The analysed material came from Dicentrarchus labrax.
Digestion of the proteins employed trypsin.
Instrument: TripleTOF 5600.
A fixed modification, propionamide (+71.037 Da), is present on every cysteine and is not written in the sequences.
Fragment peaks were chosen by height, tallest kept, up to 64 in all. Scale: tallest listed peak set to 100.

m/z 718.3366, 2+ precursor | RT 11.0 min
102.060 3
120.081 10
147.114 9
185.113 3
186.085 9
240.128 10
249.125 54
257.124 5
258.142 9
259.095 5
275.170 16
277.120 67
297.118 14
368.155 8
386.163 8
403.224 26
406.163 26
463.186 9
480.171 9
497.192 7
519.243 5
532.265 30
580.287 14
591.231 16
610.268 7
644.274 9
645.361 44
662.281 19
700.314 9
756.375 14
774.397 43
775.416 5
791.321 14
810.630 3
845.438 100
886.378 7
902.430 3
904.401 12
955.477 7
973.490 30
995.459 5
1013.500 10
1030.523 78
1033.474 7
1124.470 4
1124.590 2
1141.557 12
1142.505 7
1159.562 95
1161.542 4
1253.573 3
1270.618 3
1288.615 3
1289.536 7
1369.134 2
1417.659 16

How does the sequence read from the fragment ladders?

Taking the precursor at m/z 718.3366 with its charge of 2+, we get a neutral mass of 1434.659 Da.

y-ion ladder, read starting at the C-terminus, from H2O plus a proton (19.018):
y1 147.114: +128.096 = K
y2 275.170: +128.056 = Q
y 403.224: +128.054 = a gap (could be Q, or A + G, in either order)
y 532.265: +129.041 = E
y 645.361: +113.096 = L/I
y 774.397: +129.036 = E
y 845.438: +71.041 = A
y 973.490: +128.052 = Q
y 1030.523: +57.033 = G
y 1159.562: +129.039 = E
y 1288.615: +129.053 = E
Difference between MH+ and the last y ion: 147.05 = F

From the N-terminus, the b series, with one proton (1.007) as its origin:
b2 277.120: +276.113 = a gap (could be E + F, in either order)
b3 406.163: +129.043 = E
b4 463.186: +57.023 = G
b5 591.231: +128.045 = Q
b6 662.281: +71.050 = A
b7 791.321: +129.040 = E
b8 904.401: +113.080 = L/I

Partial sequence: FEEGQAELE<gap 128.054>QK. Read L as L or I.

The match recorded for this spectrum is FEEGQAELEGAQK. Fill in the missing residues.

GA weighs 128.059, for the gap of 128.054.
Calculated mass 1434.663 Da; observed 1434.659 Da.

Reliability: confident, 99%
Annotation: immonium F 120.081 | y1 147.114 | a2 249.125 | int GQA 257.124 | y2-NH3 258.142 | int EE 259.095 | y2 275.170 | b2 277.120 | y4 403.224 | b3 406.163 | b4 463.186 | y5 532.265 | y11++ 580.287 | b5 591.231 | b6-H2O 644.274 | y6 645.361 | b6 662.281 | y7-H2O 756.375 | y7 774.397 | b7 791.321 | y8 845.438 | b8-H2O 886.378 | b8 904.401 | y9-H2O 955.477 | y9 973.490 | y10-NH3 1013.500 | y10 1030.523 | y11-H2O 1141.557 | y11 1159.562 | y12 1288.615